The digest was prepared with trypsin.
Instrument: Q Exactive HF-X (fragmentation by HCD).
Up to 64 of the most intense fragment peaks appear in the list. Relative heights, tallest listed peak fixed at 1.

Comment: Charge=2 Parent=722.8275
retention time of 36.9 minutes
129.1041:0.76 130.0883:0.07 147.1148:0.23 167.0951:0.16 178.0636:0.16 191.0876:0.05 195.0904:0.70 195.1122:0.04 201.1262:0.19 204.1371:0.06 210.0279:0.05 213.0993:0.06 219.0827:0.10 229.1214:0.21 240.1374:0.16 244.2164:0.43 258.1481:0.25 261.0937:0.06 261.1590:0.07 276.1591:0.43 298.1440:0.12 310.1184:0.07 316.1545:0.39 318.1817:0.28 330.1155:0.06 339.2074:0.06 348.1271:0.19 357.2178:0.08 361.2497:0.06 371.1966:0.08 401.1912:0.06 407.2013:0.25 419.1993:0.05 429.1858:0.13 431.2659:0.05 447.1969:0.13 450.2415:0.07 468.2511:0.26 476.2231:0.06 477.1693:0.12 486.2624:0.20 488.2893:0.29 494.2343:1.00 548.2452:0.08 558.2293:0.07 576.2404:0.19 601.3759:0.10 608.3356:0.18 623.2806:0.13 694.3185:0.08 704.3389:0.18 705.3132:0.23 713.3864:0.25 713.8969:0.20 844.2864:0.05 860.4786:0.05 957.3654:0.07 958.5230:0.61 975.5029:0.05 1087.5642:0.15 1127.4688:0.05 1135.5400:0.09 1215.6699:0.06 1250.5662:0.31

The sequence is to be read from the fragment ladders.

Precursor: m/z 722.8275; charge: 2+; neutral mass: 1443.640 Da.

With water plus a proton (19.018) as the starting point, the y ladder from the C-terminus reads:
y1 147.1148: +128.0970 = K
y2 204.1371: +57.0223 = G
y3 261.1590: +57.0219 = G
y4 318.1817: +57.0227 = G
y5 431.2659: +113.0842 = L/I
y6 488.2893: +57.0234 = G
y7 601.3759: +113.0866 = L/I
y9 860.4786: +259.1027 = a gap that fits C(+57.02) + V, or M + Q (order open)
y10 975.5029: +115.0243 = D
y11 1135.5400: +160.0371 = C(+57.02)
y12 1250.5662: +115.0262 = possibly D
From the end of the y ladder to the whole peptide (MH+): 194.08 = a gap that fits G + H (order open)

b-ion ladder, read starting at the N-terminus, from a single proton (1.007):
b2 195.0904: +194.0831 = a gap that fits G + H (order open)
b3 310.1184: +115.0280 = possibly D
b 844.2864: +534.1680 = unidentified residues
b 957.3654: +113.0790 = L/I
b 1127.4688: +170.1034 = a gap that fits A + V, or G + L/I (order open)

Together the steps give [194.0831 Da][115.0280 Da]C[Carbamidomethyl]D[259.1027 Da]LGLGGGK, with each open stretch written as its mass. Read L as L or I.

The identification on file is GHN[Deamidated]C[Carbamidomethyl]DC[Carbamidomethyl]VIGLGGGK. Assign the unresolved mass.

GH weighs 194.080, for the gap of 194.0831.
N[Deamidated] weighs 115.027, for the gap of 115.0280.
C[Carbamidomethyl]V weighs 259.099, for the gap of 259.1027.
Peptide mass: 1443.623 Da (calculated).

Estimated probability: 99%
Peak labels: y1 = 147.1148 | y2 = 204.1371 | y3 = 261.1590 | y4 = 318.1817 | y5 = 431.2659 | y6 = 488.2893 | y7 = 601.3759 | y9 = 860.4786 | y10 = 975.5029 | y11 = 1135.5400 | y12 = 1250.5662 | y13(2+) = 694.3185 | b2 = 195.0904 | b3 = 310.1184 | b7 = 844.2864 | b8 = 957.3654 | b10 = 1127.4688 | y1-H2O = 129.1041 | y1-NH3 = 130.0883 | a2 = 167.0951